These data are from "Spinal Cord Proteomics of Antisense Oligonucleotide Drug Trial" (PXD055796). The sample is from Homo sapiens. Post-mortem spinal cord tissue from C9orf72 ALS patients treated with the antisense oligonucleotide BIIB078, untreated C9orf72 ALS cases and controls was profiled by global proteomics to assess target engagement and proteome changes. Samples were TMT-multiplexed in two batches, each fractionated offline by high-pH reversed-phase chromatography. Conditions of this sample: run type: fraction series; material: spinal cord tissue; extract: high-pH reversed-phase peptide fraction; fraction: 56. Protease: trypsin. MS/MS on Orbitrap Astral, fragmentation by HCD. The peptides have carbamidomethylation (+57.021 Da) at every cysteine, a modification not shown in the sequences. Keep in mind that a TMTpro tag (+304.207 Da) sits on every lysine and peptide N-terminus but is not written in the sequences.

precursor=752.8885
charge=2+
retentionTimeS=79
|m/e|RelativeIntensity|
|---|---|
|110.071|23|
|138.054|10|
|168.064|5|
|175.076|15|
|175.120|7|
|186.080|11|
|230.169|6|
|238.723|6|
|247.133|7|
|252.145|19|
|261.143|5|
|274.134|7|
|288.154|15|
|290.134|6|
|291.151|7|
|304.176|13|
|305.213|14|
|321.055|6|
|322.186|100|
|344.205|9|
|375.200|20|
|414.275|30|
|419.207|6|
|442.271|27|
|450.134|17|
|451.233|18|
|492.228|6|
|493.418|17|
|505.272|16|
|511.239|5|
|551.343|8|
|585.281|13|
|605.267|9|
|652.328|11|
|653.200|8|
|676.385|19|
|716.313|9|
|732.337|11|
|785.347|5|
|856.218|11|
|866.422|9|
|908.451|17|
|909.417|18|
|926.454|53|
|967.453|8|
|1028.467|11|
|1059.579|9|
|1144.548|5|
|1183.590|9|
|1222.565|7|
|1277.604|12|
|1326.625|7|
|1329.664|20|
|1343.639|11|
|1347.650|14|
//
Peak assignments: y1+ at 175.120, y2+ at 322.186, y6+ at 732.337, y8+ at 926.454, b1+ at 442.271, b3+ at 676.385, b8+ at 1183.590, y2-H2O+ at 304.176, y3-H2O+ at 419.207, y8-H2O+ at 908.451, y8-NH3+ at 909.417, a1+ at 414.275, a2+ at 551.343, int PPSHAD at 605.267, H immonium at 110.071, intact tag at 305.213
Plausible peptides: {"HHPPSHADFR": "99%"}
Modified residues: only the fixed ones | Monoisotopic mass: 1503.7656 Da | Precursor error: -2.1 ppm | Explained intensity: 47% | Backbone bonds with an ion: 6 of 9 | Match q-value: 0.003 | Protein match: FERM, ARHGEF and pleckstrin domain-containing protein 1 (FARP1, Q9Y4F1) | Residues: 702-711 | Organism: Homo sapiens | Neutral mass: 1503.762 Da | Residues whose order the peaks leave open: S5-D8